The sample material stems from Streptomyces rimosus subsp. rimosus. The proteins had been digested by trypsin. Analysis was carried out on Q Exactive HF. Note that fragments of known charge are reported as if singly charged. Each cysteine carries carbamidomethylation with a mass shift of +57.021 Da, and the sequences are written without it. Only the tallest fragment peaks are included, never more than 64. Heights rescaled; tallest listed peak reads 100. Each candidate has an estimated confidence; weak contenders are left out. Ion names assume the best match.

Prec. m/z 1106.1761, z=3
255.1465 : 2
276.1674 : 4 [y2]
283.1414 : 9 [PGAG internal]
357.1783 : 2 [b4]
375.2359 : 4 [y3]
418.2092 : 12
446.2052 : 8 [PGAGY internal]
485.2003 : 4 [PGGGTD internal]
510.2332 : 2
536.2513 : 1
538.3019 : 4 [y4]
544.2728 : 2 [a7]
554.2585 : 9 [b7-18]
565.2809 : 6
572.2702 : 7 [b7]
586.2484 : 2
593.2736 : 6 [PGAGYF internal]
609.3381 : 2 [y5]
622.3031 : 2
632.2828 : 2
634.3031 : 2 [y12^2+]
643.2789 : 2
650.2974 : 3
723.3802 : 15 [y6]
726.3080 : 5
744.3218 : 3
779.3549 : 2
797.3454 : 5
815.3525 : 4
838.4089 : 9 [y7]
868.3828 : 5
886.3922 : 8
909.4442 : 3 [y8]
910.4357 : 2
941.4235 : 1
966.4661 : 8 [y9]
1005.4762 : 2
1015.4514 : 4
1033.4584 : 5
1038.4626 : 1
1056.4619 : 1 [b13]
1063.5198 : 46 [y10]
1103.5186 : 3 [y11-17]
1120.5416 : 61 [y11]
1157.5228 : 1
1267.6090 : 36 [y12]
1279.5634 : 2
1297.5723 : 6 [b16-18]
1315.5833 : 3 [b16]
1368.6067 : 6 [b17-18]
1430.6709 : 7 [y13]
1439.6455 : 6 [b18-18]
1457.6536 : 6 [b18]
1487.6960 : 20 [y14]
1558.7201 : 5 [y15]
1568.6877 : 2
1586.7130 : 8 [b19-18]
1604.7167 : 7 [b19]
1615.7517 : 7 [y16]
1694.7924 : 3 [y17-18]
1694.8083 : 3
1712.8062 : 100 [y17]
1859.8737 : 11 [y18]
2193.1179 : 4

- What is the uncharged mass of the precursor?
  By the relation M = (m/z − 1.00728) × 3, M is 3315.506 Da.

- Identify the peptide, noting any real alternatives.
  * GLADGGTPGGGTDTGTAAFPGAGYFGPGADNAYVTR - 0.99

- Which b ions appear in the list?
  b4, b7, b13, b16, b18 and b19.

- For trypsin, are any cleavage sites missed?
  None were missed.